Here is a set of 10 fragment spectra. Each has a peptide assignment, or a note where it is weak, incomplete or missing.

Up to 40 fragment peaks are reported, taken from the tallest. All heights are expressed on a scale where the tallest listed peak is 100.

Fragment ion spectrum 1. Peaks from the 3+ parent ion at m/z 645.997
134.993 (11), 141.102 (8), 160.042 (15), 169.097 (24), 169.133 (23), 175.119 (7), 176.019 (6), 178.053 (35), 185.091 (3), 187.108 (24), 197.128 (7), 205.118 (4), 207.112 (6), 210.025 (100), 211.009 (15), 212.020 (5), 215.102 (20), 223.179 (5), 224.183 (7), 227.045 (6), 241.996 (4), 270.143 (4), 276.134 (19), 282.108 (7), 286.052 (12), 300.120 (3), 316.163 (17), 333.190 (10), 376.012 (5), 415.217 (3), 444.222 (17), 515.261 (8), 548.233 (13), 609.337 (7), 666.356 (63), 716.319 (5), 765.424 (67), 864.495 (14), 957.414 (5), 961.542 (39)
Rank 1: DPSFTPATGTPVVGGLTYR - 99%
Labelled peaks: 765.424 is y7; 666.356 is y6; 961.542 is y9; 864.495 is y8; 548.233 is b5; 609.337 is y5; 282.108 is b3-H2O; 175.119 is y1; 716.319 is b7; 957.414 is b10-H2O; 270.143 is internal-TPA; 185.091 is a2; 300.120 is b3

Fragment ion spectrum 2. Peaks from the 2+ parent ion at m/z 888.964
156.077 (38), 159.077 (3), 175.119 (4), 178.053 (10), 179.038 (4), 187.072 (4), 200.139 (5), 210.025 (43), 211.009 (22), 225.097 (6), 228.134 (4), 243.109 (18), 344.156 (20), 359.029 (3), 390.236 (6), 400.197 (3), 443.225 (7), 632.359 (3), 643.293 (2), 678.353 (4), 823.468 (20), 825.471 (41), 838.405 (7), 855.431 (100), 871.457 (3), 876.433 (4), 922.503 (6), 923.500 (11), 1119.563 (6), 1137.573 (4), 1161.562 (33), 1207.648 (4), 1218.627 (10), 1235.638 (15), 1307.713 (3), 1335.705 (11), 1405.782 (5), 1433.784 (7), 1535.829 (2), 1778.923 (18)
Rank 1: NILDRQDPPSVVVTSH - 90%
Labelled peaks: 855.431 is b7; 156.077 is y1; 344.156 is y3; 243.109 is y2; 1235.638 is b11; 443.225 is y4; 1433.784 is b13; 838.405 is b7-NH3; 225.097 is y2-H2O; 922.503 is y9; 200.139 is a2; 1405.782 is a13; 228.134 is b2; 1207.648 is a11; 400.197 is internal-DRQ

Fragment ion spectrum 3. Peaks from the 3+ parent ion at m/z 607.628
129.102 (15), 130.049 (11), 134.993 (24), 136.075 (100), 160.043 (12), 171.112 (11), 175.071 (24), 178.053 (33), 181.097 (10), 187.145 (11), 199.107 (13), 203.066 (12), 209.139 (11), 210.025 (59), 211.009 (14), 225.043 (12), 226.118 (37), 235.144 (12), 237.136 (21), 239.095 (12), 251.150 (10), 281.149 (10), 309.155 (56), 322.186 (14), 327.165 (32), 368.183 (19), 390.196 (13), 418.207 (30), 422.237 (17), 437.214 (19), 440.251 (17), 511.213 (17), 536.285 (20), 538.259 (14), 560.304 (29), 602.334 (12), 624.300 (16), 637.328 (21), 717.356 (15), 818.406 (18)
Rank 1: DSPQTIPTYTDALHVY - 90%
Labelled peaks: 136.075 is Y immonium; 309.155 is internal-PQT-H2O; 327.165 is internal-PQT; 418.207 is y3; 175.071 is a2; 437.214 is internal-DALH; 818.406 is y7; 511.213 is b5-H2O; 440.251 is internal-PQTI; 624.300 is b6-H2O; 717.356 is y6; 322.186 is internal-ALH; 602.334 is y5; 203.066 is b2; 281.149 is y2

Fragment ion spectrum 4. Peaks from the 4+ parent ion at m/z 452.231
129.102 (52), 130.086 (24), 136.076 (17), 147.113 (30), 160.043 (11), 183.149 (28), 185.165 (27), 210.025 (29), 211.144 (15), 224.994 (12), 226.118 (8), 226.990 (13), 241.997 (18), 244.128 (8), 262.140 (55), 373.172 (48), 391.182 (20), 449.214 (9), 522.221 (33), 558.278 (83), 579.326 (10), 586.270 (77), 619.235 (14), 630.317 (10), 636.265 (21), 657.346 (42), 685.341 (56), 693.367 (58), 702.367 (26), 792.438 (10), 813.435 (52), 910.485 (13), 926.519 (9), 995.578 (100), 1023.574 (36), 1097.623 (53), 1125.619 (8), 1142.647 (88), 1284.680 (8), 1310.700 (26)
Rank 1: YREHVKPLFNMEDK - 99%
Labelled peaks: 995.578 is a8; 558.278 is a4; 586.270 is b4; 685.341 is b5; 262.140 is y2; 129.102 is y1-H2O; 813.435 is b6; 373.172 is y3-H2O; 657.346 is a5; 1023.574 is b8; 522.221 is y4; 147.113 is y1; 183.149 is internal-PL-CO; 130.086 is y1-NH3; 636.265 is y5; 391.182 is y3; 136.076 is Y immonium; 211.144 is internal-PL; 619.235 is y5-NH3; 910.485 is b7; 449.214 is b3; 244.128 is y2-H2O; 1284.680 is b10

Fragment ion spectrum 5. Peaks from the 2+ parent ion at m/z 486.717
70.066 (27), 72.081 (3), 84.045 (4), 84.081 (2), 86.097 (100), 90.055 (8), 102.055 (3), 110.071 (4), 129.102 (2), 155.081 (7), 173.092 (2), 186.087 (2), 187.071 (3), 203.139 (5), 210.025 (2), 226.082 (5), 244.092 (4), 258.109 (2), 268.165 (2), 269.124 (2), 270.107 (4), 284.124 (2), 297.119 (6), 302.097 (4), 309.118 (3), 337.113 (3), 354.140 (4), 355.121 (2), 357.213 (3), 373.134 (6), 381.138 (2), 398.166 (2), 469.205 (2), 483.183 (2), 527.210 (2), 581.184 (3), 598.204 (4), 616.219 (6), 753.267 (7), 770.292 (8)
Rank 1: ENAGEDPGLA - 70%
Labelled peaks: 86.097 is L/I immonium; 70.066 is P immonium; 90.055 is y1; 770.292 is b8; 155.081 is internal-PG; 753.267 is b8-NH3; 297.119 is b3-H2O; 616.219 is b6; 373.134 is internal-AGED; 226.082 is b2-H2O; 203.139 is y2; 270.107 is internal-DPG; 84.045 is E-H2O immonium; 354.140 is b4-H2O; 598.204 is b6-H2O; 302.097 is internal-GED; 244.092 is b2; 102.055 is a1; 187.071 is internal-GE; 357.213 is y4; 258.109 is internal-AGE; 355.121 is b4-NH3; 268.165 is internal-PGL; 483.183 is b5-H2O; 186.087 is internal-NA

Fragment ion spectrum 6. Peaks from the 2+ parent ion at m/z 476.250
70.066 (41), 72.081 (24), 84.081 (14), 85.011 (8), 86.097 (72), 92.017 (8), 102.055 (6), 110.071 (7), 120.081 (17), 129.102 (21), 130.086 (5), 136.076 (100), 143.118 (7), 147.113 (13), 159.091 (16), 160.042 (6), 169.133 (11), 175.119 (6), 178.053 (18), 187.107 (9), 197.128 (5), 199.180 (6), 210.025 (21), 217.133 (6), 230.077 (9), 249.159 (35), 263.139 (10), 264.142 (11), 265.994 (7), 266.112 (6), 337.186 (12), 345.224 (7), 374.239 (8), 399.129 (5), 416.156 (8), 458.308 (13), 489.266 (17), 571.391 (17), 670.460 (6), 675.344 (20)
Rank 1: YLWN(+0.98)NIK - 80%
Labelled peaks: 136.076 is Y immonium; 86.097 is L/I immonium; 249.159 is a2; 129.102 is y1-H2O; 675.344 is y5; 489.266 is y4; 159.091 is W immonium; 84.081 is K-NH3 immonium; 147.113 is y1; 230.077 is internal-N(+0.98)N; 416.156 is internal-WN(+0.98)N; 374.239 is y3; 130.086 is y1-NH3

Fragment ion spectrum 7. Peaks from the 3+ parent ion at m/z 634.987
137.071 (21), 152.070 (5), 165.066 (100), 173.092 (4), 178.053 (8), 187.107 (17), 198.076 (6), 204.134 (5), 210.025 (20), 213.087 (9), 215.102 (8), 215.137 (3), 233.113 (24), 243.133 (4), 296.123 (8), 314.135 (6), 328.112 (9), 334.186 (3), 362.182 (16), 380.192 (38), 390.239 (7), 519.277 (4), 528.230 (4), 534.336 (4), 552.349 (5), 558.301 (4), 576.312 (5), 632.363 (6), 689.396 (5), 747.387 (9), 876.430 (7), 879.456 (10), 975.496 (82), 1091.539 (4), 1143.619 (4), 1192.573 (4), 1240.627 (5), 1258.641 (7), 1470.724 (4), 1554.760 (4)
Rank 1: ELHPVLKNPDDPDTVDV - 99%
Labelled peaks: 380.192 is b3; 233.113 is y2; 362.182 is b3-H2O; 328.112 is internal-PDD; 215.102 is y2-H2O; 296.123 is internal-PDT-H2O; 1258.641 is b11; 314.135 is internal-PDT; 576.312 is b5; 552.349 is internal-PVLKN; 689.396 is b6; 1240.627 is b11-H2O; 243.133 is b2; 528.230 is internal-PDTVD; 1470.724 is b13; 558.301 is b5-H2O; 1143.619 is b10; 334.186 is internal-HPV; 215.137 is a2

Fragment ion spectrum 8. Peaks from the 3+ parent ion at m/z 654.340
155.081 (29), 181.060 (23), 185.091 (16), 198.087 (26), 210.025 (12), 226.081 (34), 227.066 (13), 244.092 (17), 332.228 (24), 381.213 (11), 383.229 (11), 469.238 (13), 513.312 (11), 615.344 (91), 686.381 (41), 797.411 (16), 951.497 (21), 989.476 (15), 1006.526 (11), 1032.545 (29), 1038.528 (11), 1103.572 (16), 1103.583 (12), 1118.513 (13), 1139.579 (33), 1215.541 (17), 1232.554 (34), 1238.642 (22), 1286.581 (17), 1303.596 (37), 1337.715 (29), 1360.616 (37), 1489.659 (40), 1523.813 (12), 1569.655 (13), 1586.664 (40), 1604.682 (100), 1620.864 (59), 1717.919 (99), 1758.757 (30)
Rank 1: QDPPSVVVTSHQAPGEK(+57.02)K - 70%
Labelled peaks: 1717.919 is y16; 615.344 is y5; 1620.864 is y15; 686.381 is y6; 226.081 is b2-H2O; 1139.579 is y10; 1337.715 is y12; 155.081 is internal-PG; 332.228 is y2; 1238.642 is y11; 951.497 is y8; 244.092 is b2; 185.091 is internal-PS; 797.411 is y7-NH3; 227.066 is b2-NH3; 469.238 is internal-PGEK(+57.02); 1523.813 is y14; 383.229 is internal-PSVV; 1038.528 is y9; 381.213 is internal-PPSV

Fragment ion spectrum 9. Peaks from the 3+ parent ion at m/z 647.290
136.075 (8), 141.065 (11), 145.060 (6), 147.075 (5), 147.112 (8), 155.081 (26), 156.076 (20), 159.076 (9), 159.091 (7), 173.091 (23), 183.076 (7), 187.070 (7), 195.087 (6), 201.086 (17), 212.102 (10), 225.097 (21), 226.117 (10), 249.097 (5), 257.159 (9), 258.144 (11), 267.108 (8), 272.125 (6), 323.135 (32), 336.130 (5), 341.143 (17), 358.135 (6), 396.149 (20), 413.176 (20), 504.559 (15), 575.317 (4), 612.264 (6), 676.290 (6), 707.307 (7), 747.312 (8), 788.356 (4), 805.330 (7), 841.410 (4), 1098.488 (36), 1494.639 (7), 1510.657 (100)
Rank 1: EAASAPGSGNPC(+57.02)HEASAAQK - 90%
Labelled peaks: 1510.657 is y15; 1098.488 is y10; 155.081 is internal-PG; 173.091 is a2; 413.176 is internal-PGSGN; 201.086 is b2; 341.143 is b4-H2O; 141.065 is internal-AS-H2O; 258.144 is y2-NH3; 226.117 is internal-APG; 212.102 is internal-NP; 257.159 is y2-H2O; 159.076 is internal-AS; 267.108 is internal-HE; 147.112 is y1; 747.312 is y15-NH3 2+; 707.307 is y14 2+; 183.076 is b2-H2O; 145.060 is internal-GS; 272.125 is b3; 249.097 is internal-HE-H2O; 841.410 is y8; 575.317 is y6

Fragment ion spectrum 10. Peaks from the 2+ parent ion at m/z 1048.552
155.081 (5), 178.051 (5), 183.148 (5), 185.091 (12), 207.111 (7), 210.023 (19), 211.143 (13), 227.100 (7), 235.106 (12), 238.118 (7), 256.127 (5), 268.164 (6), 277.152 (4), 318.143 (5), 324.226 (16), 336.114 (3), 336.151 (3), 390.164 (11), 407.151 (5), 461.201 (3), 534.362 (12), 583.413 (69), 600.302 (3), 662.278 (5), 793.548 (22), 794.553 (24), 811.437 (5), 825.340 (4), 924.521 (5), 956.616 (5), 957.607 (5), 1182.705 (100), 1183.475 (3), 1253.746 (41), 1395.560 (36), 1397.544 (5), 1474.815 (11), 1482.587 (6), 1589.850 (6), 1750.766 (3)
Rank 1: YATTADGYAPEYPLPLIIK - 90%
Labelled peaks: 1182.705 is y10; 583.413 is y5; 1253.746 is y11; 793.548 is y7; 324.226 is internal-LPL; 211.143 is internal-PL; 534.362 is internal-PLPLI; 235.106 is b2; 390.164 is internal-PEY; 227.100 is internal-PE; 207.111 is a2; 407.151 is internal-ADGY; 183.148 is internal-PL-CO; 318.143 is b3-H2O; 662.278 is b7-H2O; 956.616 is y8; 825.340 is b8-H2O; 600.302 is internal-PEYPL; 336.114 is internal-DGY; 461.201 is internal-YAPE; 336.151 is b3

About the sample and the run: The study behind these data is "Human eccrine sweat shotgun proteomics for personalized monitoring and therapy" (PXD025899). The material is from Homo sapiens. Eccrine sweat from healthy adult volunteers, collected by a standardized pilocarpine iontophoresis method, was profiled by shotgun proteomics to build a deep reference sweat proteome. Individual samples were run in three series, each with a pooled sample analysed in narrow m/z ranges to build a library for match-between-runs. Inter-individual variability was related to sweat secretion parameters. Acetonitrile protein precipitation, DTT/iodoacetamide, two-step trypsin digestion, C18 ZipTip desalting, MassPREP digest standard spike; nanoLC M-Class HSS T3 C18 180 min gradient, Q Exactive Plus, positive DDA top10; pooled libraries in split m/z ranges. Peptides were generated by digestion with trypsin. These spectra were measured on Q Exactive Plus. The software merged each recognised isotope cluster into one peak at charge 1.